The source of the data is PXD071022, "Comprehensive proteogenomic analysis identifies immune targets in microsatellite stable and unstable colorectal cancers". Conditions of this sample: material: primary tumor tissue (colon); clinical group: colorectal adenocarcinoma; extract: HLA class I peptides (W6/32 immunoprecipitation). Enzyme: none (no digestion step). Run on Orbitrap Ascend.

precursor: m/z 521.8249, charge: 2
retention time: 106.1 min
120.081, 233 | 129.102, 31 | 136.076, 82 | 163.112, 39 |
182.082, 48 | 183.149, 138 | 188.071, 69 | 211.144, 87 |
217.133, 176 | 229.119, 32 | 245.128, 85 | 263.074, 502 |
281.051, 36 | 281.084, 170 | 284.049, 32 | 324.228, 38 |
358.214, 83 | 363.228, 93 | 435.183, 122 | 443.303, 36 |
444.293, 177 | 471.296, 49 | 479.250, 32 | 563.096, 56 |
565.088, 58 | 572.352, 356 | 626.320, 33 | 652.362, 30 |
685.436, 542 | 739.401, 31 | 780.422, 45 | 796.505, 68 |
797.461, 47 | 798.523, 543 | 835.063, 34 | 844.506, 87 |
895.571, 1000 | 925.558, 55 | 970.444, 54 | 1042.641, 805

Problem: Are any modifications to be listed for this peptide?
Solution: No modification to report.

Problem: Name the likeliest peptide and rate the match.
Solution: FPLLQGIRV, secure, 99%

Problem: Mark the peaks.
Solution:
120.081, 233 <F immonium> | 129.102, 31 <?> | 136.076, 82 <?> | 163.112, 39 <?> |
182.082, 48 <?> | 183.149, 138 <int(PL-28)> | 188.071, 69 <?> | 211.144, 87 <int(PL)> |
217.133, 176 <a2> | 229.119, 32 <?> | 245.128, 85 <b2> | 263.074, 502 <?> |
281.051, 36 <?> | 281.084, 170 <?> | 284.049, 32 <?> | 324.228, 38 <int(PLL)> |
358.214, 83 <b3> | 363.228, 93 <?> | 435.183, 122 <?> | 443.303, 36 <a4> |
444.293, 177 <y4> | 471.296, 49 <b4> | 479.250, 32 <?> | 563.096, 56 <?> |
565.088, 58 <?> | 572.352, 356 <y5> | 626.320, 33 <?> | 652.362, 30 <?> |
685.436, 542 <y6> | 739.401, 31 <?> | 780.422, 45 <?> | 796.505, 68 <?> |
797.461, 47 <?> | 798.523, 543 <y7> | 835.063, 34 <?> | 844.506, 87 <?> |
895.571, 1000 <y8> | 925.558, 55 <b8> | 970.444, 54 <?> | 1042.641, 805 <parent>

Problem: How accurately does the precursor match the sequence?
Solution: Theoretical m/z 521.8240; mass error +1.7 ppm.